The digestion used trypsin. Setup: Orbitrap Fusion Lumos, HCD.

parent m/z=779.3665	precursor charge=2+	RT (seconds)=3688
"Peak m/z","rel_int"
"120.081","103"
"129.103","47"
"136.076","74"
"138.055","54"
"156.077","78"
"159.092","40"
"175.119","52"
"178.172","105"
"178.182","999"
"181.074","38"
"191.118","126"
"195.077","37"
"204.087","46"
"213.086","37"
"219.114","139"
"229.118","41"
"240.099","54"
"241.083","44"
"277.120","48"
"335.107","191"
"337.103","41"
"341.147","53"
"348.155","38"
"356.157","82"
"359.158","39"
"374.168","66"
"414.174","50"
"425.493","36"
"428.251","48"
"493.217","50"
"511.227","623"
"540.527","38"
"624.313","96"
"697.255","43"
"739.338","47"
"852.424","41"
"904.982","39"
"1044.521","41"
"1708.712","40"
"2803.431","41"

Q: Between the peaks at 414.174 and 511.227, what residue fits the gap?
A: gap=97.053; residue=proline (P); residue mass=97.053

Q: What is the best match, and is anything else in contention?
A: AFEETQIDIPGGGSH
Conf.: 0.99

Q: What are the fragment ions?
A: 120.08 [Imm-F] | 156.08 [y1] | 191.12 [a2] | 219.11 [b2] | 341.15 [ETQ-H2O internal] | 348.16 [b3] | 356.16 [PGGGS internal] | 359.16 [ETQ internal] | 414.17 [y5] | 493.22 [y6-H2O] | 511.23 [y6] | 624.31 [y7] | 739.34 [y8] | 852.42 [y9]

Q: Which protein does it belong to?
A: Plectin (PLEC, Q15149, Homo sapiens), residues 3703 to 3717 (shared; other genes: 2).

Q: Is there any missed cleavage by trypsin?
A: Count: 0.

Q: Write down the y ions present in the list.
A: y1, y5, y6, y7, y8 and y9.

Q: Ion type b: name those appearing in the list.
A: b2 and b3.